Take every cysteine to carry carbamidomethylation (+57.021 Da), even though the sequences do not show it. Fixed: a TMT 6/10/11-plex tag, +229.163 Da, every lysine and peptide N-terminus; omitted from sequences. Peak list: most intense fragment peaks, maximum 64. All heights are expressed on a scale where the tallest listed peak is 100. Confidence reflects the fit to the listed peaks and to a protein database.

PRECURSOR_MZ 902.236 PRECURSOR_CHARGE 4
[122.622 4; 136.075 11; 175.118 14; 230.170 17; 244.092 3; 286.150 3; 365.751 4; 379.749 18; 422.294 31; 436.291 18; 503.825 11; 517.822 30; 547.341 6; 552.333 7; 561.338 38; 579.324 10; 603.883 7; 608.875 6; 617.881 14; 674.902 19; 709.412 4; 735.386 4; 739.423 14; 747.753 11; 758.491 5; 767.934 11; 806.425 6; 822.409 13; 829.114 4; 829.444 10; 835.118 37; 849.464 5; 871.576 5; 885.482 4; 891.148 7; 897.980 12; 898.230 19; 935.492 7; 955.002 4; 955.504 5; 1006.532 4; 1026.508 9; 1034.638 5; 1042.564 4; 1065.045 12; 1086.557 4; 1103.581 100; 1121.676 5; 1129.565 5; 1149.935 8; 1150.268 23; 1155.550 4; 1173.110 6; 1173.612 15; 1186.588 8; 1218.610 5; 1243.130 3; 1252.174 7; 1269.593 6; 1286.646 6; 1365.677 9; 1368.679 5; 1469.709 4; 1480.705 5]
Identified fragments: 136.075 imm(Y) | 175.118 y1 | 230.170 cleaved tag | 244.092 internal NE | 286.150 y2-NH3 | 379.749 b3++ | 436.291 b4++ | 517.822 b5++ | 552.333 b6-H2O++ | 561.338 b6++ | 579.324 y4 | 608.875 b7-H2O++ | 617.881 b7++ | 674.902 b8++ | 709.412 b13+++ | 735.386 internal KDFD | 739.423 b9++ | 747.753 b14+++ | 758.491 b3 | 767.934 b10++ | 822.409 y6 | 835.118 b16+++ | 849.464 b11++ | 871.576 b4 | 891.148 b18+++ | 897.980 p-NH3++++ | 898.230 p-NH3++++ isotope | 935.492 y7 | 955.002 y14++ | 955.504 y14++ isotope | 1006.532 y8 | 1034.638 b5 | 1065.045 y16++ | 1086.557 y9-NH3 | 1103.581 y9 | 1121.676 b6 | 1129.565 y17++ | 1186.588 y18++ | 1218.610 y10 | 1243.130 y19++ | 1252.174 b16++ | 1286.646 y20++ | 1365.677 y11 | 1480.705 y12
ID: KGNIYSLNEGYAKDFDPAINEYLQR
Probability correct: 0.99
Mods: only the fixed ones
Intensity explained: 76%
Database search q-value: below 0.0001
Order not fixed by the main ion series: K1-N3, A12-K13, N20-E21, Y22-Q24

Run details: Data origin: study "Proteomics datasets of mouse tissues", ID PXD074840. Source organism: Mus musculus. Tissue lysis in RIPA, acetone precipitation, trypsin digestion, TMT11plex labelling, ZIC-HILIC glycopeptide enrichment; Vanquish Neo nanoLC, Orbitrap Exploris 240, DDA stepped HCD. Recorded for this sample: strain: C57BL/6N; sex: male and female mixed in TMT set. Digestion: trypsin. MS2 spectra: HCD, acquired on Orbitrap Exploris 240.